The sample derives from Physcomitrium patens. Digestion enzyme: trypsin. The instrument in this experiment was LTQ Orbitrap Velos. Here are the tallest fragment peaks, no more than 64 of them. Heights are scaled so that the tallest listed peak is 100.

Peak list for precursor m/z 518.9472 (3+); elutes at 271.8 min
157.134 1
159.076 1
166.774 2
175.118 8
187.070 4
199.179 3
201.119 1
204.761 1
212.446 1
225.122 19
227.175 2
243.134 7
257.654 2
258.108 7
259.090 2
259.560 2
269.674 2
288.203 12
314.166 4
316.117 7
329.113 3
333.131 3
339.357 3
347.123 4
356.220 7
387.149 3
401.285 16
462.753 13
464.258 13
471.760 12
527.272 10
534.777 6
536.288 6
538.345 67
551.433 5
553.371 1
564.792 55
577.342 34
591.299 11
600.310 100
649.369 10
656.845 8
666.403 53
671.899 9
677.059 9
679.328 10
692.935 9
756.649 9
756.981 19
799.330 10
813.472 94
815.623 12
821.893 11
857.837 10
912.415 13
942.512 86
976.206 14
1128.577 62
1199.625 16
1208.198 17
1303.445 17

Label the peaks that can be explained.
175.118 -> y1; 288.203 -> y2; 401.285 -> y3; 538.345 -> y4; 269.674 -> y4++; 666.403 -> y5; 813.472 -> y6; 942.512 -> y7; 471.760 -> y7++; 1128.577 -> y9; 564.792 -> y9++; 1199.625 -> y10; 600.310 -> y10++; 243.134 -> b2; 356.220 -> b3; 462.753 -> y7-H2O++; 527.272 -> y8-H2O++; 225.122 -> b2-H2O; 159.076 -> int. GE-CO; 187.070 -> int. GE; 199.179 -> int. LI-CO; 227.175 -> int. LI; 258.108 -> int. AGE; 259.090 -> int. EE; 387.149 -> int. AGEE

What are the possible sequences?
(ac)-SLIAGEEFQHILR (confidence 99%)

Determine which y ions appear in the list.
y1, y2, y3, y4, y5, y6, y7, y9 and y10.

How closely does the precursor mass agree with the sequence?
We calculate m/z 518.9473, so the error is -0.3 ppm.

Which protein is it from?
Ribosomal protein S18 (PHYPA_029438, A0A2K1IDD7), residues 61 to 73; the same sequence is also encoded elsewhere (other genes: 4).